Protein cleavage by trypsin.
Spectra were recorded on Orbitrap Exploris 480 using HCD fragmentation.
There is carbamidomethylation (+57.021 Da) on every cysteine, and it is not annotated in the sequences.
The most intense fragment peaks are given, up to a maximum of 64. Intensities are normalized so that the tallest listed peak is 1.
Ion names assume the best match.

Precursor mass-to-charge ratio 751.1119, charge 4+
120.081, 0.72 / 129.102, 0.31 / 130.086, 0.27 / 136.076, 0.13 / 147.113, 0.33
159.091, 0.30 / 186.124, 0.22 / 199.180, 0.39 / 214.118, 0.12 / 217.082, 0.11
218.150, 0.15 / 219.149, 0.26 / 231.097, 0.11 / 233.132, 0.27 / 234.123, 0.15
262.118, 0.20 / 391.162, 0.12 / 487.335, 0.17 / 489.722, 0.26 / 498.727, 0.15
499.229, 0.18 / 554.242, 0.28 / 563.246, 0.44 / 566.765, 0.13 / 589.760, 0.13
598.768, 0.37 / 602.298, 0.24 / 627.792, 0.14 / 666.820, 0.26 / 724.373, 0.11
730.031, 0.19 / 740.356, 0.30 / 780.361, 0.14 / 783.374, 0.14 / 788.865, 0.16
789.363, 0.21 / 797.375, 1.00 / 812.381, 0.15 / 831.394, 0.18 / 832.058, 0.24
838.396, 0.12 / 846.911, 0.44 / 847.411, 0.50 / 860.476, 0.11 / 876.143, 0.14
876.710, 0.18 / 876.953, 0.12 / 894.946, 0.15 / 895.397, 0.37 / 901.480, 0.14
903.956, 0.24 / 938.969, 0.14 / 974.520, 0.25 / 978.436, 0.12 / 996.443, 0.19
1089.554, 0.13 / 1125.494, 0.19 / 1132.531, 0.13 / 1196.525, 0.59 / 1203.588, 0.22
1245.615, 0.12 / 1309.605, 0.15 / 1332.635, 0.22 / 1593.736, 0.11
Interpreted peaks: y_1 +K 147.113; y_2 +A 218.150; y_4 +RI 487.335; y_7 +CNV 860.476; y_8 +N 974.520; y_9 +D 1089.554; y_10 +N 1203.588; y_10++ 602.298; y_11 +E 1332.635; y_11++ 666.820; y_12++ +F 740.356; y_13 +N 1593.736; y_13++ 797.375; y_14++ +V 846.911; y_16++ +AL 938.969; b_7 895.397; b_8 +T 996.443; b_8++ 498.727; b_9 +E 1125.494; b_9++ 563.246; b_10 +A 1196.525; b_10++ 598.768; b_11 +L 1309.605; y_1-H2O 129.102; y_1-NH3 130.086; y_13-NH3++ 788.865; y_14-NH3++ 838.396; y_15-NH3++ 894.946; b_7-CH4SO 831.394; b_8-H2O 978.436; b_8-H2O++ 489.722; b_9-H2O++ 554.242; b_10-CH4SO 1132.531; b_10-H2O++ 589.760; b_11-CH4SO 1245.615; a_2 233.132; internal-VN-CO 186.124; internal-VN 214.118; internal-DT 217.082; internal-TE 231.097; internal-NF-CO 234.123; internal-NF 262.118; internal-NFE 391.162; imm F 120.081; b_8++ isotope 499.229; y_13-NH3++ isotope 789.363; y_14++ isotope 847.411
Proposed sequence: M[Oxidation]LSREFDTEALVNFENDNCNVRIAK
Estimated confidence: 99%
Mods: oxidation on M1; Calculated mass: 3000.4070 Da; Backbone bonds with an ion: 15 of 24; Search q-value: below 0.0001; Measured neutral mass: 3000.418 Da